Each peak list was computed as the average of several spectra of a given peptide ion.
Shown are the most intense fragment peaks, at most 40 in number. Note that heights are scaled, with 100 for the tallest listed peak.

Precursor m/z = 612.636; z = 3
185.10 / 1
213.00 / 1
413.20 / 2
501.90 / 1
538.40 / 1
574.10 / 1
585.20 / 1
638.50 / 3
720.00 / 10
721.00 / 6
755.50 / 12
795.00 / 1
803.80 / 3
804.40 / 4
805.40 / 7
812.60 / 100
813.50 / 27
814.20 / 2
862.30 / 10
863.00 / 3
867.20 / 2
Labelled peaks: 638.50 -> y10++ | 720.00 -> y11++ | 755.50 -> y12++ | 812.60 -> y13++ | 862.30 -> y14++
Proposed peptide: IVNAYEAWEEAEQKR
Posterior probability: 99%
Runners-up: n/a
Modified residues: none
Share of listed intensity explained: 68%
Bonds covered: 5 of 14
Source protein: PhoH-like protein (ybeZ, P0A9K3)
Taxon: Escherichia coli

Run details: Sample organism: Escherichia coli. The fragments were produced by CID. Fragment masses are of low resolution, good to about 0.5 m/z.